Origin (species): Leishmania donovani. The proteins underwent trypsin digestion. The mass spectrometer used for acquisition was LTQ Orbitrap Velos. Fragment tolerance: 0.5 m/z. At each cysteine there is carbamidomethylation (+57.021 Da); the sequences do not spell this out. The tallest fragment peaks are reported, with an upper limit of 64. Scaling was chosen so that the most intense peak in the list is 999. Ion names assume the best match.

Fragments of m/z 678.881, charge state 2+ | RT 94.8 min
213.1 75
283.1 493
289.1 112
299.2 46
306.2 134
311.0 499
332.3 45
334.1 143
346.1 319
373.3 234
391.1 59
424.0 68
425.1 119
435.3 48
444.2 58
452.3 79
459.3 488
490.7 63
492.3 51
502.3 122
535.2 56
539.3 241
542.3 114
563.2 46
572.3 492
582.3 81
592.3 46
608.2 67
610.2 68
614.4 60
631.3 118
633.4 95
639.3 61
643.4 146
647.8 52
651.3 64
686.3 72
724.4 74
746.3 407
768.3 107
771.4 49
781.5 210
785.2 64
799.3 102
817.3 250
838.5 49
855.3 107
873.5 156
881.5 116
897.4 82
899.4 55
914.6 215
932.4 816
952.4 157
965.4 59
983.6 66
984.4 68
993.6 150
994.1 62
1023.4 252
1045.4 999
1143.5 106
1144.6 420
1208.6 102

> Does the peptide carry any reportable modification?
None to report.

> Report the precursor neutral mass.
1355.747 Da, which is the difference m/z − 1.00728 multiplied by 2.

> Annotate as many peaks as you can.
y(2) +NR 289.1
y(3) +G 346.1
y(4) +L 459.3
y(5) +I 572.3
y(8) +NEV 914.6
y(10) +TE 1144.6
b(2) +IV 213.1
b(6) 686.3
y(8)-NH3 897.4
b(4)-H2O 425.1
b(5)-H2O 539.3
b(7)-NH3 768.3
b(8)-NH3 881.5
b(9)-H2O 993.6
a(9) 983.6

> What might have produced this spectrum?
- IVTENEVILGNR | 0.99

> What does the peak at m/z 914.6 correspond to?
At m/z 914.6 the ion is y(8), which denotes the last 8 residues (NEVILGNR), charge 1+.